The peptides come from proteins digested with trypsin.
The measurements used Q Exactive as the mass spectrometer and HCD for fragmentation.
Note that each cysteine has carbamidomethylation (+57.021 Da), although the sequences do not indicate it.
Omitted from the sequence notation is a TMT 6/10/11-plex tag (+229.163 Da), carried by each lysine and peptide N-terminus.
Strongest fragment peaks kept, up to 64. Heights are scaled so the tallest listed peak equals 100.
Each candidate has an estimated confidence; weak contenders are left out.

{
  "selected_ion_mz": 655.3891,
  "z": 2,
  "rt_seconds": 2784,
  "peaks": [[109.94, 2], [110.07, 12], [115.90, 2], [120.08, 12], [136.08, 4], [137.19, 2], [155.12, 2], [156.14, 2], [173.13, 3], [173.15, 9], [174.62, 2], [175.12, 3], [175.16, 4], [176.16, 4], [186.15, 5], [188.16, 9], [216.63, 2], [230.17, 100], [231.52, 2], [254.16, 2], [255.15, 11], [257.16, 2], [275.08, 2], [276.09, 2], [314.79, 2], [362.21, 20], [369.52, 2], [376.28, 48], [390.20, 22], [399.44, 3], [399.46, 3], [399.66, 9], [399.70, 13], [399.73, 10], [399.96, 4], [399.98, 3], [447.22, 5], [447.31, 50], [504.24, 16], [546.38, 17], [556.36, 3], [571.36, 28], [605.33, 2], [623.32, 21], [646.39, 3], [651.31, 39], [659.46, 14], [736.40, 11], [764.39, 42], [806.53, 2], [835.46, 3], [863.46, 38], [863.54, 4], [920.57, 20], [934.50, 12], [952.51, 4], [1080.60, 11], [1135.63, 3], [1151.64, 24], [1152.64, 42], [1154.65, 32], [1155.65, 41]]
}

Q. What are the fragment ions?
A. 376.28: y1 +K, 447.31: y2 +A, 546.38: y3 +V, 659.46: y4 +L, 806.53: y5 +F, 920.57: y7 +GG, 390.20: b1 +C, 447.22: b2 +G, 504.24: b3 +G, 651.31: b4 +F, 764.39: b5 +L, 863.46: b6 +V, 934.50: b7 +A, 362.21: a1, 623.32: a4, 736.40: a5, 646.39: precursor-H2O++, 120.08: F immonium, 230.17: tag ion

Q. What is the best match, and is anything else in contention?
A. CGGFLVAK (firm, 99%)

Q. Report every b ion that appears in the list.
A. b1, b2, b3, b4, b5, b6 and b7.